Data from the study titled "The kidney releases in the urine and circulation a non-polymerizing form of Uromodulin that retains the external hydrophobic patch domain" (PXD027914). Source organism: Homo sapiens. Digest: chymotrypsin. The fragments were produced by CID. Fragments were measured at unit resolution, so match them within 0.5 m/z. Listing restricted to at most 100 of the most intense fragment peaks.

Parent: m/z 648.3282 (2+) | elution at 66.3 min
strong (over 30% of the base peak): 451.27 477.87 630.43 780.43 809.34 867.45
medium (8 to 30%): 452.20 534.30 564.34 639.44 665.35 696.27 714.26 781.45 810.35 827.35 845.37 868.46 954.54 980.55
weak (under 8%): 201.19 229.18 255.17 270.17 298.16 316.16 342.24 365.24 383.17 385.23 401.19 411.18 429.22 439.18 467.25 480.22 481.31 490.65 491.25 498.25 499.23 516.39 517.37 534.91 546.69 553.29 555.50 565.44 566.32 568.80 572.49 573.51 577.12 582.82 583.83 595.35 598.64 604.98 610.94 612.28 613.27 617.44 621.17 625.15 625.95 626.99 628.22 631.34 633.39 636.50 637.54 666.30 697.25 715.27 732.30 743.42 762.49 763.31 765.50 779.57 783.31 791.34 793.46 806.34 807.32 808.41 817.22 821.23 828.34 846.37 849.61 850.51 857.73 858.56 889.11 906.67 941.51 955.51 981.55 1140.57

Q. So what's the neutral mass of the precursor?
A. From (m/z − 1.00728) × 2 we get 1294.642 Da.

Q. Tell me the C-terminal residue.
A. That is histidine (H).

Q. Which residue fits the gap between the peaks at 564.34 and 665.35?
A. The gap is 101.01, which matches threonine (T), residue mass 101.05.

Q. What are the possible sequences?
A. EGELSDTIPVVH
Match probability: 99%
Could also be: none

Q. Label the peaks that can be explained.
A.
255.17,y2
451.27,y4
564.34,y5
665.35,y6
780.43,y7
867.45,y8
980.55,y9
316.16,b3
429.22,b4
732.30,b7
845.37,b8
1140.57,b11
762.49,y7-H2O
298.16,b3-H2O
411.18,b4-H2O
498.25,b5-H2O
613.27,b6-H2O
714.26,b7-H2O
827.35,b8-H2O
401.19,a4
639.44,prec-H2O^2
452.20,y4 13C
565.44,y5 13C
666.30,y6 13C
715.27,b7-H2O 13C
781.45,y7 13C
828.34,b8-H2O 13C
846.37,b8 13C
868.46,y8 13C
981.55,y9 13C

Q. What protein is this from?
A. Eukaryotic translation initiation factor 6 (EIF6, P56537), residues 39 to 50.